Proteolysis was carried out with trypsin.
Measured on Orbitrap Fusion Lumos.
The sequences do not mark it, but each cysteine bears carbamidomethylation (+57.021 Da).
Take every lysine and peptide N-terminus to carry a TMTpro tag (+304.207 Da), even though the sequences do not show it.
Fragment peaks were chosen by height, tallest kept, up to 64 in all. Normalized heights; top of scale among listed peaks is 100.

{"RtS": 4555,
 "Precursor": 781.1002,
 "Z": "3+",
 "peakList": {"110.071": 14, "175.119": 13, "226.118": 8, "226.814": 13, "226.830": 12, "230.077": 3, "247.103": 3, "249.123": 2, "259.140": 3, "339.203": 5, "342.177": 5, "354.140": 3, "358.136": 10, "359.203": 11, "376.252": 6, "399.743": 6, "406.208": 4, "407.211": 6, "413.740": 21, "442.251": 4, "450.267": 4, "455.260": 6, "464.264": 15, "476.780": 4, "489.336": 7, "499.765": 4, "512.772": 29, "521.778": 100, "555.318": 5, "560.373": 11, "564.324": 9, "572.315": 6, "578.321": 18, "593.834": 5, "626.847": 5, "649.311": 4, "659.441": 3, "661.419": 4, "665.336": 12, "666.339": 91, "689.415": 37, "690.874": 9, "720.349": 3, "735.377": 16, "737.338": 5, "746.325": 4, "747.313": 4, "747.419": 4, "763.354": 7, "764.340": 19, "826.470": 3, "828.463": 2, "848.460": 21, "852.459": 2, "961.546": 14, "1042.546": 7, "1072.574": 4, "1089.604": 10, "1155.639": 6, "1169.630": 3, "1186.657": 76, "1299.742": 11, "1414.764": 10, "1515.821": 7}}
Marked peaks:
ion	m/z
y1 +R	175.119
y3 +PS	359.203
y5 +NV	572.315
y6 +Y	735.377
y7 +L	848.460
y8 +I	961.546
y9 +Q	1089.604
y10 +P	1186.657
y10²⁺	593.834
y11 +L	1299.742
y12 +D	1414.764
y13 +T	1515.821
b1 +A	376.252
b2 +I	489.336
b3 +A	560.373
b4 +E	689.415
b5 +H	826.470
b5²⁺	413.740
b6²⁺ +T	464.264
b7 +D	1042.546
b7²⁺	521.778
b8 +L	1155.639
b8²⁺	578.321
b9²⁺ +P	626.847
b10²⁺ +Q	690.874
b11²⁺ +I	747.419
y3-NH3	342.177
y9-NH3	1072.574
y10-NH3	1169.630
b6-H2O²⁺	455.260
b7-H2O²⁺	512.772
a4	661.419
int. PQ	226.118
int. LPQ	339.203
int. HTD	354.140
immonium H	110.071
Best match: AIAEHTDLPQILYNVPSR, very high, 99%
Formula: C99[13C]7H170N26[15N]2O31; Precursor mass error: +1.1 ppm; Intensity explained: 68%; Bonds covered: 15 of 17